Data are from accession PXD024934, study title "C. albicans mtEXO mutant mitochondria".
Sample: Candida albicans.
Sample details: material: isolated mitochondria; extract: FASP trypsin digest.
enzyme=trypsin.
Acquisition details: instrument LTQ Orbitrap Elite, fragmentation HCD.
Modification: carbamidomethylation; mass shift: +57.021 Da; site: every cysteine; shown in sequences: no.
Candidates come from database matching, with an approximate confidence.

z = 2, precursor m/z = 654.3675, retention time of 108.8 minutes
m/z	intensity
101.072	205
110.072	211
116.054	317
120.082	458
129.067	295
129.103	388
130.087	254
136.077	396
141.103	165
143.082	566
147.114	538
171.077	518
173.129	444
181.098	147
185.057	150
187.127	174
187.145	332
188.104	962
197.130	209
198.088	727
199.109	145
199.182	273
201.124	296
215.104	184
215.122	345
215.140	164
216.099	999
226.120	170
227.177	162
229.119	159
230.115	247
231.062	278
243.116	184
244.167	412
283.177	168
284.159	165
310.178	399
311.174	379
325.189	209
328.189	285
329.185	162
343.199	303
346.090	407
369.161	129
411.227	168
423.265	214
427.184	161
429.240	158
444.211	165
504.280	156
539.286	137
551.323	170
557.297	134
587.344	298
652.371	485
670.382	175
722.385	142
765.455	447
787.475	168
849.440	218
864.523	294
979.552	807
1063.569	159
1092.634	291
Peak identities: 216.099 (b2), 188.104 (a2), 979.552 (y8), 198.088 (b2-H2O), 147.114 (y1), 652.371 (y5), 765.455 (y6), 310.178 (y2), 136.077 (imm(Y)), 129.103 (y1-H2O), 311.174 (b3-H2O), 187.145 (internal TI-CO), 343.199 (internal LTQ), 201.124 (internal ID-CO), 864.523 (y7), 1092.634 (y9), 328.189 (internal IDV), 130.087 (y1-NH3), 230.115 (internal TQ), 423.265 (y3), 325.189 (internal LTQ-H2O), 197.130 (internal TI-H2O), 101.072 (imm(Q)), 215.104 (internal DV), 551.323 (y4), 444.211 (b4), 215.140 (internal TI), 329.185 (b3), 427.184 (b4-NH3), 229.119 (internal ID), 429.240 (internal TIDV)
Peptide matches:
* NTIDVLTQIYK [0.99]
Modifications: none; Molecular formula: C59H98N14O19; Precursor mass error: +5.5 ppm; Bonds covered: 9 of 10; Protein's organism: Candida albicans; Measured neutral mass: 1306.720 Da; Residues whose order the peaks leave open: N1-T2